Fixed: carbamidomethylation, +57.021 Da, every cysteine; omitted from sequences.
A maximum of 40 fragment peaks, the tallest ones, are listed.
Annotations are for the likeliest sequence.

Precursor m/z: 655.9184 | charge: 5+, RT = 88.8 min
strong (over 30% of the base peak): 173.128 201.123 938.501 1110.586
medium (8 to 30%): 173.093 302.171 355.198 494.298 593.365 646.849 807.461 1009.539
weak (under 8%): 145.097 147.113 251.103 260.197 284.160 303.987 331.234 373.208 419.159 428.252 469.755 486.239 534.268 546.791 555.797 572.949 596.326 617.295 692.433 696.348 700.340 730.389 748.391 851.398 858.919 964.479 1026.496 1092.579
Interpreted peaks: 1009.539 [y8] | 302.171 [y5-H2O++] | 858.919 [y14++] | 147.113 [y1] | 730.389 [b7-H2O] | 696.348 [y18+++] | 534.268 [b5] | 748.391 [b7] | 572.949 [y14+++] | 1026.496 [b9]
Peptide call: HALPDLTYDYGALEPHICAEIM[+15.9949]QLHHSK
How sure: good, 90%
Also possible: n/a
Cleavages seen: 7 of 27; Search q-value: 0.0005; Protein match: Superoxide dismutase (sod2, Q6P980); Observed mass: 3274.556 Da
Probable co-eluting peptide: TVTAMDVVYALK, charge 2, m/z 655.86; its peaks: 201.123 [b2] | 260.197 [y2] | 331.234 [y3] | 373.208 [b4] | 494.298 [y4] | 593.365 [y5] | 692.433 [y6] | 807.461 [y7] | 938.501 [y8] | 1110.586 [y10]

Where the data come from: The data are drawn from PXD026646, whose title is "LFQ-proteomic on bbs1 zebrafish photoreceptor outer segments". The sample was obtained from Danio rerio. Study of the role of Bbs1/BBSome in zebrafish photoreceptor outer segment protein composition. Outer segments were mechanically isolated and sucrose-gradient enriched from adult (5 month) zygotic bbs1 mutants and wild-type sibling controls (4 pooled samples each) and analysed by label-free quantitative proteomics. Recorded for this sample: material: photoreceptor outer segments (retina); genotype: wild type sibling; time: adult, 5 months; extract: sucrose gradient enriched outer segments. The proteins were cleaved with trypsin. The instrument was Q Exactive HF, and the fragmentation method was HCD.